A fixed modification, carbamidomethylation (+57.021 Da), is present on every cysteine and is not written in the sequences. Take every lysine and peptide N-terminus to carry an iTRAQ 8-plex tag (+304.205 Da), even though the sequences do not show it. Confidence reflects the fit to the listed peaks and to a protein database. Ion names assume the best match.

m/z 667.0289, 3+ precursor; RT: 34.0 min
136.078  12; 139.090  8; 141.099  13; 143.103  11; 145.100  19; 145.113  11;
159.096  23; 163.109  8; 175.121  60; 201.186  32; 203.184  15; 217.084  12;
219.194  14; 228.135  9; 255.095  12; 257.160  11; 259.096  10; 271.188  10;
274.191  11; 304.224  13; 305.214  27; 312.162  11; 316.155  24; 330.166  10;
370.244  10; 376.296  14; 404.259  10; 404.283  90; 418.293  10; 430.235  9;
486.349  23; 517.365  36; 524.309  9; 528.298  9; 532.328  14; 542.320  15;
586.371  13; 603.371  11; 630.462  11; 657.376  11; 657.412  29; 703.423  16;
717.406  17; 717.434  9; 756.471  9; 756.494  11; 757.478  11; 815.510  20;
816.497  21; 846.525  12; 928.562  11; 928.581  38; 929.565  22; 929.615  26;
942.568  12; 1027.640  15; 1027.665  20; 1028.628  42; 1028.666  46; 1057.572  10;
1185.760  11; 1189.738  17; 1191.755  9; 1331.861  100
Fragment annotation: y1 175.121; y5 586.371; y6 657.412; y7 756.471; y8 942.568; b1 404.283; b3 603.371; b4 717.406; b7 1057.572; a1 376.296; immonium W 159.096; cleaved tag 305.214
Proposed peptide: VQANPDQWVAAVQLR [very strong]
PTMs: only the fixed ones
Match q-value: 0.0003
Protein: 60S ribosomal export protein NMD3 (Ahy_B03g062945, A0A444ZVS1)
Location: 241-255
Precursor neutral mass: 1998.065 Da
Residues whose order the peaks leave open: Q2-A3, P5-Q7, A11-L14

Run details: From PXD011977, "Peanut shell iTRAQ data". The analysed material came from Arachis hypogaea. The sample: run type: fraction series; material: shell; extract: high-pH reversed-phase peptide fraction; itraq channels: mixed treatment conditions. Digestion: trypsin. The measurements were made on TripleTOF 5600.